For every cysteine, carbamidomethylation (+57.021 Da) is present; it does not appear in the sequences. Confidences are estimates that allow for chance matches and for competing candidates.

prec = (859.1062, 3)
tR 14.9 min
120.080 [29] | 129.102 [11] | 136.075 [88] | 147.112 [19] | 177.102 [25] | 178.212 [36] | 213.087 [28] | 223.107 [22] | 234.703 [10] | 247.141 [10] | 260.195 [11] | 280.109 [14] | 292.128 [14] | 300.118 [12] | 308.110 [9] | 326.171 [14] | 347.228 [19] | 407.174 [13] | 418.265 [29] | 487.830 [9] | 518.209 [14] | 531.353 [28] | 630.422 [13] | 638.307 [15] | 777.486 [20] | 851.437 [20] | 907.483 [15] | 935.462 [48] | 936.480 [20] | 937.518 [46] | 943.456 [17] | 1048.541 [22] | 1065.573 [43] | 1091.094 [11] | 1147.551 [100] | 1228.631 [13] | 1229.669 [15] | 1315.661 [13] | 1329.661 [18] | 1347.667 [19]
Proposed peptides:
#1 GFYNRPLSPDLSYQCFVLASLK | 99%
Chemical formula: C119H179N29O33S; Theoretical neutral mass: 2574.2941 Da; Error: +1.0 ppm; Bonds covered: 14 of 21; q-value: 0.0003; Observed mass: 2574.297 Da; Residues whose order the peaks leave open: G1-R5, P6-S8, P9-D10
Matched peaks:
| m/z | ion |
|---|---|
| 120.08 | imm. F |
| 129.10 | y1-H2O |
| 136.08 | imm. Y |
| 147.11 | y1 |
| 177.10 | a2 |
| 213.09 | int PD |
| 247.14 | int FV |
| 260.20 | y2 |
| 292.13 | int YQ |
| 300.12 | int SPD |
| 326.17 | int PDL |
| 347.23 | y3 |
| 407.17 | int CFV |
| 418.27 | y4 |
| 531.35 | y5 |
| 630.42 | y6 |
| 638.31 | b5 |
| 777.49 | y7 |
| 907.48 | a8 |
| 935.46 | b8 |
| 937.52 | y8 |
| 1048.54 | y9-NH3 |
| 1065.57 | y9 |
| 1147.55 | b10 |
| 1228.63 | y10 |
| 1315.66 | y11 |
| 1329.66 | b12-H2O |
| 1347.67 | b12 |

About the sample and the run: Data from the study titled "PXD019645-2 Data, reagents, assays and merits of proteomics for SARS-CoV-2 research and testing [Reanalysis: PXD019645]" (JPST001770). The peptides result from digestion with trypsin. MS instrument: Orbitrap Fusion Lumos.